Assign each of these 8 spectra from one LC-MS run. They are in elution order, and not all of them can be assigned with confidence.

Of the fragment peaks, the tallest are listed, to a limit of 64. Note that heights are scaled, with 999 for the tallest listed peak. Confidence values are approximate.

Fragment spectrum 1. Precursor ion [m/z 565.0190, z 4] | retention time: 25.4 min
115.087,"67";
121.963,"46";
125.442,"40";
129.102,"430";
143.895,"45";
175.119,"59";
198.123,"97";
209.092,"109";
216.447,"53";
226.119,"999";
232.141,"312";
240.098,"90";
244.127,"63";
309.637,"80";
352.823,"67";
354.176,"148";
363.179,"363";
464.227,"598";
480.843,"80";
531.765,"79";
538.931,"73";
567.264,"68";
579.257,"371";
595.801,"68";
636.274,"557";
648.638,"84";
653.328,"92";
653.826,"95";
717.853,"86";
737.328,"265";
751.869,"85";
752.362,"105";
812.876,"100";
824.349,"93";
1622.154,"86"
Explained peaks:
y(1) +R 175.119
y(2) +G 232.141
y(3) +M 363.179
y(4) +T 464.227
y(5) +D 579.257
y(6) +G 636.274
y(7) +T 737.328
y(8) +S 824.349
b(2) +DK 244.127
b(11)^2 653.328
y(6)-H2O^2 309.637
b(2)-H2O 226.119
b(13)-H2O^2 751.869
b(13)-NH3^2 752.362
PQQ internal 354.176
b(11)^2+i 653.826
Top hit: DKPQQPTRPQEQSTGDTMGR
Est. probability: 0.98
Molecular formula: C90H149N31O35S
Backbone bonds with an ion: 10 of 19
Protein: Outer kinetochore KNL1 complex subunit ZWINT (ZWINT, O95229)

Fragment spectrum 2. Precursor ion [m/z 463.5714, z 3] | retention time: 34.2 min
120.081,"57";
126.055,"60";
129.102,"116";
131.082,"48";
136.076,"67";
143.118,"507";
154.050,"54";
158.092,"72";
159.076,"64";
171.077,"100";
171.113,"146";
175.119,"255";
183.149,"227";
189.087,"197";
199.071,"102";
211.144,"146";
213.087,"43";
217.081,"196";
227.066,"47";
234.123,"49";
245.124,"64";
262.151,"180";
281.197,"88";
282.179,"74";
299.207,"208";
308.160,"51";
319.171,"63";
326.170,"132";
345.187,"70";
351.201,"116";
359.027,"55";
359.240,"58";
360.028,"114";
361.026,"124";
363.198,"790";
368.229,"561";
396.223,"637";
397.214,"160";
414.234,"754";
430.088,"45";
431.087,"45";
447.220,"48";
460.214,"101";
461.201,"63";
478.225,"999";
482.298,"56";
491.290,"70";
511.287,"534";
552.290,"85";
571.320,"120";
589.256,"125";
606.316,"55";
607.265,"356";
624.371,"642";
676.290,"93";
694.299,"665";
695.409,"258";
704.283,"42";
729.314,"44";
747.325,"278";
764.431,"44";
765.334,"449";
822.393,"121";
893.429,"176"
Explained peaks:
y(1) +R 175.119
y(2) +S 262.151
y(3) +T 363.198
y(4) +D 478.225
y(5) +E 607.265
y(6) +S 694.299
y(7) +A 765.334
b(3) +KGL 299.207
b(4) +D 414.234
b(5) +P 511.287
b(6) +L 624.371
b(7) +A 695.409
y(1)-NH3 158.092
y(2)-NH3 245.124
y(3)-H2O 345.187
y(4)-H2O 460.214
y(4)-NH3 461.201
y(5)-H2O 589.256
y(6)-H2O 676.290
y(7)-H2O 747.325
b(3)-H2O 281.197
b(3)-NH3 282.179
b(4)-H2O 396.223
b(8)-H2O 764.431
AS-CO internal 131.082
GL-CO internal 143.118
AS internal 159.076
TS-H2O internal 171.077
GL internal 171.113
PL-CO internal 183.149
TS internal 189.087
SE-H2O internal 199.071
PL internal 211.144
DP internal 213.087
SE internal 217.081
LDP internal 326.170
Top hit: KGLDPLASEDTSR
Est. probability: 0.99
Molecular formula: C57H97N17O23
Backbone bonds with an ion: 10 of 12
Protein: Outer kinetochore KNL1 complex subunit ZWINT (ZWINT, O95229)

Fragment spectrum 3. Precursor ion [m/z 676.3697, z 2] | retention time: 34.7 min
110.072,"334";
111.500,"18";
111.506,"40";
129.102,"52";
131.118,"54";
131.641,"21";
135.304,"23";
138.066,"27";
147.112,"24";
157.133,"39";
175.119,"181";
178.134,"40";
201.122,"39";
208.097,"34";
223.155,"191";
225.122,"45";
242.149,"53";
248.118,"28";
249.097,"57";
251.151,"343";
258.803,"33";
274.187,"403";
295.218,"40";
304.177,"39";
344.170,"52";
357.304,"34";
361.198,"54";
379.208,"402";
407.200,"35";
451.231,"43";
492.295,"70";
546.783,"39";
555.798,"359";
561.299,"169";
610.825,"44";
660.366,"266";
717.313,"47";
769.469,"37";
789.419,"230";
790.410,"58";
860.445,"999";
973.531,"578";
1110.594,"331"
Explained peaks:
y(1) +R 175.119
y(2) +V 274.187
y(5) +SAE 561.299
y(6) +V 660.366
y(8) +AE 860.445
y(9) +L 973.531
y(10) +H 1110.594
y(10)^2 555.798
b(2) +LQ 242.149
b(3) +H 379.208
b(4) +L 492.295
y(11)-H2O^2 610.825
b(2)-NH3 225.122
b(3)-H2O 361.198
HL-CO internal 223.155
HL internal 251.151
HLAE internal 451.231
H immonium 110.072
Top hit: LQHLAEVSAEVR
Est. probability: 0.99
Molecular formula: C58H98N18O19
Backbone bonds with an ion: 7 of 11
Protein: Outer kinetochore KNL1 complex subunit ZWINT (ZWINT, O95229)

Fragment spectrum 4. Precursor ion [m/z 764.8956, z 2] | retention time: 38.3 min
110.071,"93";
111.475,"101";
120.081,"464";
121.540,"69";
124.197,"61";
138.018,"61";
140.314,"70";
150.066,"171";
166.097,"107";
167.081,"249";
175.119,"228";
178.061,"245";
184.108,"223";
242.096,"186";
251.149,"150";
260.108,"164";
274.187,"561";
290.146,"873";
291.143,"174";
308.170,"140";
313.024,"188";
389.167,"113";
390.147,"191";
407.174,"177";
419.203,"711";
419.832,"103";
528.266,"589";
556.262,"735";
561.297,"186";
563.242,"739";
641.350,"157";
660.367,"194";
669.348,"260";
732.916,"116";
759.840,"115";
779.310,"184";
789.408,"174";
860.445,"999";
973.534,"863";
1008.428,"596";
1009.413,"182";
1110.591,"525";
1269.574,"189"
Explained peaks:
y(1) +R 175.119
y(2) +D 290.146
y(5) +SLA 561.297
y(7) +LD 789.408
y(8) +A 860.445
y(9) +L 973.534
y(10) +H 1110.591
b(9)^2 528.266
HL internal 251.149
H immonium 110.071
F immonium 120.081
Top hit: [Carbamyl]-N[Deamidated]LFHLALDSLADR
Est. probability: 0.85
Molecular formula: C67H105N19O22
Backbone bonds with an ion: 8 of 12

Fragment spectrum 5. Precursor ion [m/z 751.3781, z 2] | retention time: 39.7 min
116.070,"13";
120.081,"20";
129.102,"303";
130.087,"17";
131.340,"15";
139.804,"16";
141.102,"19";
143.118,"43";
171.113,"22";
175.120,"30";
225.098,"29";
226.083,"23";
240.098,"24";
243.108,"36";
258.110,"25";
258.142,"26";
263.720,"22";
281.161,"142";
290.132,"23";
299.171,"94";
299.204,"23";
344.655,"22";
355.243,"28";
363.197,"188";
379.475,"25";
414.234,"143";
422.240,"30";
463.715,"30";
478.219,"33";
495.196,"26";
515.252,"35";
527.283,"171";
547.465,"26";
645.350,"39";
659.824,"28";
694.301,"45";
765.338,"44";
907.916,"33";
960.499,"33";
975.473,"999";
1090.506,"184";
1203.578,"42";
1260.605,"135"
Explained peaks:
y(1) +R 175.120
y(3) +TS 363.197
y(4) +D 478.219
y(6) +SE 694.301
y(7) +A 765.338
y(9) +PL 975.473
y(10) +D 1090.506
y(11) +L 1203.578
y(12) +G 1260.605
b(3) +[Acetyl]-AKG 299.171
b(5) +LD 527.283
b(3)-H2O 281.161
GL-CO internal 143.118
GL internal 171.113
KGLD internal 414.234
Top hit: [Acetyl]-AKGLDPLASEDTSR
Est. probability: 0.99
Molecular formula: C62H104N18O25
Backbone bonds with an ion: 9 of 13
Protein: Outer kinetochore KNL1 complex subunit ZWINT (ZWINT, O95229)

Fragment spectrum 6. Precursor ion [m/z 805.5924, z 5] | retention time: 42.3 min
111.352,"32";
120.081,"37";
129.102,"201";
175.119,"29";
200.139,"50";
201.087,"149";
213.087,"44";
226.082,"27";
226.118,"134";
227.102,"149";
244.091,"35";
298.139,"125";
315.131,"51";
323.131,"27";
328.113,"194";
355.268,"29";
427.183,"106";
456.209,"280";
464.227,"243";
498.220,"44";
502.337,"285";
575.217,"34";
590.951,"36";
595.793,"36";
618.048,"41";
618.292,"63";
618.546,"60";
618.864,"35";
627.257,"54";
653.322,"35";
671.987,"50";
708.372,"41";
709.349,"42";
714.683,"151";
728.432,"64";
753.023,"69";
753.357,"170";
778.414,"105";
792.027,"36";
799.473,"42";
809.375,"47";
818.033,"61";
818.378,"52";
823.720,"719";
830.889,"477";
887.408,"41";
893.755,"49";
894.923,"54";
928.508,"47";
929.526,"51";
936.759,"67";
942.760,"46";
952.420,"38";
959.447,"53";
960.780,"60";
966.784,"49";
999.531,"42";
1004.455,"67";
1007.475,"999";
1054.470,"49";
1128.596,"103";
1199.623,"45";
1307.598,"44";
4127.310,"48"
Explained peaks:
y(1) +R 175.119
y(4) +TMG 464.227
y(9) 952.420
y(15)^2 830.889
y(16)^2 +Q 894.923
y(18)^2 +PQ 1007.475
y(18)^3 671.987
y(19)^3 +K 714.683
y(20)^3 +D 753.023
y(22)^3 +PD 823.720
b(3) +KLL 355.268
b(4) +F 502.337
b(6) +PE 728.432
b(7) +A 799.473
b(8) +E 928.508
b(10) +AE 1128.596
b(11) +A 1199.623
b(14)^2 +ENL 778.414
EA internal 201.087
PD internal 213.087
EN-H2O internal 226.082
PQ internal 226.118
PE internal 227.102
EN internal 244.091
PEA internal 298.139
AEN internal 315.131
PDD internal 328.113
PEAE internal 427.183
PDDK internal 456.209
PEAEA internal 498.220
F immonium 120.081
y(20)^3+i 753.357
Top hit: KLLFPEAEAEAENLPDDKPQQPTRPQEQSTGDTMGR
Est. probability: 0.90
Molecular formula: C170H271N49O62S
Backbone bonds with an ion: 16 of 35
Protein: Outer kinetochore KNL1 complex subunit ZWINT (ZWINT, O95229)

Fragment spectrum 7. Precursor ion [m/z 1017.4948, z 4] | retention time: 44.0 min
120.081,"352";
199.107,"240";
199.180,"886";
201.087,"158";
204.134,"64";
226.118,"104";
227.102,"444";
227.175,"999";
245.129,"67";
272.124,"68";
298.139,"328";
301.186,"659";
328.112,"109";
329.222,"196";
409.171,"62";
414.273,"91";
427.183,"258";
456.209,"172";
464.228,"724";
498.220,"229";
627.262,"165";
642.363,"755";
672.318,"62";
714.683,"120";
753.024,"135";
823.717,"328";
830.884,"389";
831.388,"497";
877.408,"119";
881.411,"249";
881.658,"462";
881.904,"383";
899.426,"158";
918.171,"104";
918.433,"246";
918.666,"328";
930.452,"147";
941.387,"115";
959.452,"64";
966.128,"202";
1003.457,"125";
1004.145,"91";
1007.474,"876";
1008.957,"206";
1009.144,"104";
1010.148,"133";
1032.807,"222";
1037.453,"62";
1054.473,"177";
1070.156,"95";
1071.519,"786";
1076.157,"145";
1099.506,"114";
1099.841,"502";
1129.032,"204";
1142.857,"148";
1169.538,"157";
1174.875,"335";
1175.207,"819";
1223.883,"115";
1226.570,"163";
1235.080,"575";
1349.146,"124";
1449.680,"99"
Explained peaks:
y(4) 464.228
y(15)^2 830.884
y(18)^2 +PQQ 1007.474
y(19)^2 +K 1071.519
y(19)^3 714.683
y(20)^2 +D 1129.032
y(20)^3 753.024
y(22)^2 +PD 1235.080
y(22)^3 823.717
y(24)^3 +NL 899.426
y(26)^3 +AE 966.128
y(27)^3 +E 1009.144
y(28)^3 +A 1032.807
y(30)^3 +AE 1099.506
y(32)^3 +PE 1174.875
y(33)^3 +F 1223.883
y(33)^4 918.171
y(22)-NH3^2 1226.570
AEA internal 272.124
PEA internal 298.139
PDD internal 328.112
PEAE internal 427.183
PDDK internal 456.209
PEAEA internal 498.220
PEAEAE internal 627.262
F immonium 120.081
y(15)^2+i 831.388
y(32)^3+i 1175.207
Top hit: [Carbamyl]-KLLFPEAEAEAENLPDDKPQQPTRPQEQSTGDTMGR
Est. probability: 0.90
Molecular formula: C171H272N50O63S
Backbone bonds with an ion: 13 of 35
Protein: Outer kinetochore KNL1 complex subunit ZWINT (ZWINT, O95229)

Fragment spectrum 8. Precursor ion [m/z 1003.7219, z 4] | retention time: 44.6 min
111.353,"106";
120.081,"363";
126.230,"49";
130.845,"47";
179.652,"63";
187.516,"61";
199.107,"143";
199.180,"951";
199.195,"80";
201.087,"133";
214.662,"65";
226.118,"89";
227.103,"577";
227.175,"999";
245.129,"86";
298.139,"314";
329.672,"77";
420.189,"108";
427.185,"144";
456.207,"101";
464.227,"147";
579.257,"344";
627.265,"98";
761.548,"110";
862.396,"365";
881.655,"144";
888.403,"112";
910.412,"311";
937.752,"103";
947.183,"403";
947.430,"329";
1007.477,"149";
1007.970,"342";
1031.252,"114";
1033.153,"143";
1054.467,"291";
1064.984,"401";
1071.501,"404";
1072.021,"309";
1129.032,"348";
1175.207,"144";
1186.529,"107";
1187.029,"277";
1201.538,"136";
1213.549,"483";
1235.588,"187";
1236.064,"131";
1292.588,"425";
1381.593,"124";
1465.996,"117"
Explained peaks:
y(5) 579.257
y(16)^2 888.403
y(19)^2 +PQQ 1064.984
y(20)^2 +K 1129.032
y(21)^2 +D 1186.529
y(23)^2 +PD 1292.588
y(25)^3 +NL 937.752
b(2) +LL 227.175
a(2) 199.180
PEA internal 298.139
PEAE internal 427.185
PDDK internal 456.207
PEAEAE internal 627.265
F immonium 120.081
y(21)^2+i 1187.029
Top hit: LLFPEAEAEAENLPDDKPQQPTRPQEQSTGDTMGRD with an M+1 precursor
Est. probability: 0.60

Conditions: The biological source of the sample is Homo sapiens. Fragmentation was carried out by HCD.